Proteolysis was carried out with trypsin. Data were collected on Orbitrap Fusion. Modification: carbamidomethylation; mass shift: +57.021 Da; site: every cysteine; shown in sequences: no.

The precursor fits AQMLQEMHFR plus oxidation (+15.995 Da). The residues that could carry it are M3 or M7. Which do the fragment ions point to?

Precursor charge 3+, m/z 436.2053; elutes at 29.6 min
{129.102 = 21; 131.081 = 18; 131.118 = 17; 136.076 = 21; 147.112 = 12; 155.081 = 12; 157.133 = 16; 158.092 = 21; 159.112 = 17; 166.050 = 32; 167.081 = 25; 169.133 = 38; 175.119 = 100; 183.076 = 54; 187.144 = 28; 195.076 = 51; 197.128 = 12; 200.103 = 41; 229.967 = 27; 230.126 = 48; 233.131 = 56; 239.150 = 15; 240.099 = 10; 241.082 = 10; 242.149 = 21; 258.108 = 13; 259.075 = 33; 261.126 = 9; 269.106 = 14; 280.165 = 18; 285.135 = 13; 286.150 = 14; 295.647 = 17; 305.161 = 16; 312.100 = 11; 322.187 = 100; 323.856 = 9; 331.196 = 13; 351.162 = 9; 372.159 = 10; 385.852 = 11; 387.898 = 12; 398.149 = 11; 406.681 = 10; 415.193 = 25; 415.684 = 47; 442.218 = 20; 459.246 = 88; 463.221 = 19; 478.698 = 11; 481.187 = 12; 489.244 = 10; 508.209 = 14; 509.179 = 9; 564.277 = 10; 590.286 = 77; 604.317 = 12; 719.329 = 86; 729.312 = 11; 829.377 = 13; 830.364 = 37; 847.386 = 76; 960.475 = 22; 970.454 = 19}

Checked against y(4) at 590.286, y(5) at 719.329 and y(6) at 847.386: M3 fits, no fit for M7. The position is M3, as in AQM(+15.99)LQEMHFR.

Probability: 0.99
Fragment annotation:
m/z 158.092: y(1)-NH3
m/z 175.119: y(1)
m/z 183.076: b(2)-NH3
m/z 200.103: b(2)
m/z 230.126: y(3)++
m/z 233.131: int(M(+15.99)L-CO)
m/z 240.099: int(QE-H2O)
m/z 242.149: int(LQ)
m/z 258.108: int(QE)
m/z 261.126: int(M(+15.99)L)
m/z 269.106: int(MH)
m/z 285.135: int(HF)
m/z 295.647: y(4)++
m/z 305.161: y(2)-NH3
m/z 322.187: y(2)
m/z 351.162: y(5)-H2O++
m/z 398.149: int(EMH)
m/z 415.193: y(6)-H2O++
m/z 415.684: y(6)-NH3++
m/z 459.246: y(3)
m/z 590.286: y(4)
m/z 719.329: y(5)
m/z 829.377: y(6)-H2O
m/z 847.386: y(6)
m/z 960.475: y(7)